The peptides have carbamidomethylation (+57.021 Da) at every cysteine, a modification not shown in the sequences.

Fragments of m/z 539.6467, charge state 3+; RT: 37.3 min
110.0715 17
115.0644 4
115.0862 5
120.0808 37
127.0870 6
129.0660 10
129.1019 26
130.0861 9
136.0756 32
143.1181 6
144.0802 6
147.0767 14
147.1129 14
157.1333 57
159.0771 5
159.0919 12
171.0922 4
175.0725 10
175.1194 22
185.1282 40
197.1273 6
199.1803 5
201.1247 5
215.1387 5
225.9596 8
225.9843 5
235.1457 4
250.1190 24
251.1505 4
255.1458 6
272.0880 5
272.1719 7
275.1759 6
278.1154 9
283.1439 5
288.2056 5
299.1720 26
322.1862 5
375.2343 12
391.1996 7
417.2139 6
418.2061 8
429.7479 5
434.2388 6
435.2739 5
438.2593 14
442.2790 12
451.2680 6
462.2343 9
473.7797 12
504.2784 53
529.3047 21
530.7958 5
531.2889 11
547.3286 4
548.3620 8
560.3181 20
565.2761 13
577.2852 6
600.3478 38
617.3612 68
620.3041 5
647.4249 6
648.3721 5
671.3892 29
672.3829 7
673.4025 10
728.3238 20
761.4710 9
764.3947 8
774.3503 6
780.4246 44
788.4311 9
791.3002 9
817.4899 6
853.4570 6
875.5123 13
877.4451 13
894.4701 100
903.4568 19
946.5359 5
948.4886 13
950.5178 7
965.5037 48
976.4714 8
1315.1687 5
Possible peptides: {"ALHILVNNAAASGLPR": 0.99}
PTMs: none; Formula: C71H121N23O20; Theoretical neutral mass: 1615.9158 Da; Intensity explained: 27%; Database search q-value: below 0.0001; Precursor neutral mass: 1615.918 Da; Stretches of unproven order: A1-L2, G13-L14
Fragment matches: immonium H (110.0715), a2 (157.1333), y1 (175.1194), b2 (185.1282), y2-NH3 (255.1458), y2 (272.1719), b3 (322.1862), b8-NH3²⁺ (429.7479), b4 (435.2739), b8²⁺ (438.2593), y4 (442.2790), b9²⁺ (473.7797), y5 (529.3047), b5 (548.3620), y6 (600.3478), b6 (647.4249), y13²⁺ (648.3721), y7 (671.3892), b7 (761.4710), b8 (875.5123), b9 (946.5359)
Probable second peptide in the scan: LANYLETVR/2 at m/z 539.80, with b3 (299.1720), y3 (375.2343), b4 (462.2343), y4 (504.2784), y5 (617.3612), y6 (780.4246), y7 (894.4701), y8 (965.5037)

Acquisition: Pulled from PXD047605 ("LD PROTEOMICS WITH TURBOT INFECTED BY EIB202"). The sample analysed here came from Scophthalmus maximus. Recorded for this sample: material: liver lipid droplets; time: 48 hours post-injection; treatment: PBS injection (control). Cleavage enzyme: trypsin. The measurements used Q Exactive HF as the mass spectrometer and HCD for fragmentation.